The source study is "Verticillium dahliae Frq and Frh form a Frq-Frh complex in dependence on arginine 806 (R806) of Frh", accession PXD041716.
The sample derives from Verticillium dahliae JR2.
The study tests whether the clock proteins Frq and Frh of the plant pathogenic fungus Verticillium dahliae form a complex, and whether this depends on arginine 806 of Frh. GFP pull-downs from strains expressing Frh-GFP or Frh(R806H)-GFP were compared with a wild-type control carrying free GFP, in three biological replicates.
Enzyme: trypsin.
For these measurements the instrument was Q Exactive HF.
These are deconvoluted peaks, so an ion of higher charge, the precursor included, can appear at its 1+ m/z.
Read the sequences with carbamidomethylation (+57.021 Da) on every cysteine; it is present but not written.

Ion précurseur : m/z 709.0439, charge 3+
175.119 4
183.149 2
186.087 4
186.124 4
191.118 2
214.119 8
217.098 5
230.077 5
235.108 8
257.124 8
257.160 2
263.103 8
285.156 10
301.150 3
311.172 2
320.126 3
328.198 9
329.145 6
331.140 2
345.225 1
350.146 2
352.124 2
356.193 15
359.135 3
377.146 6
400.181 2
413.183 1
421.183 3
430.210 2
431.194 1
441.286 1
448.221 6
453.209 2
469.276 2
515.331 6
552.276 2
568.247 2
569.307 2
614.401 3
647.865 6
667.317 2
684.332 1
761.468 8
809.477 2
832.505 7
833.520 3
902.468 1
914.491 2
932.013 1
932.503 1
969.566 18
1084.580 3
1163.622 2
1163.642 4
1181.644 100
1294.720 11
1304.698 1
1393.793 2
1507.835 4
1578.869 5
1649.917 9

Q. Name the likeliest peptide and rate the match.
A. FDGGVAANVIPDHAFVGIAVR
Certainty: 99%

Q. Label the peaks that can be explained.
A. 1181.644 (y11) | 969.566 (y9) | 356.193 (internal VAAN) | 1294.720 (y12) | 285.156 (internal ANV) | 1649.917 (y16) | 328.198 (y3-NH3) | 761.468 (y7) | 257.124 (internal AAN) | 214.119 (internal NV) | 263.103 (b2) | 235.108 (a2) | 832.505 (y8) | 377.146 (b4) | 647.865 (y12^2) | 329.145 (internal DGGV) | 515.331 (y5) | 230.077 (internal DGG) | 1578.869 (y15) | 186.124 (internal NV-CO) | 186.087 (internal AN) | 1507.835 (y14) | 175.119 (y1) | 320.126 (b3) | 614.401 (y6) | 359.135 (b4-H2O) | 421.183 (internal PDHA) | 1084.580 (y10) | 257.160 (y2-NH3) | 667.317 (internal PDHAFV) | 350.146 (internal PDH) | 1163.622 (y11-H2O) | 1393.793 (y13) | 932.013 (y19^2) | 345.225 (y3) | 441.286 (y4-NH3)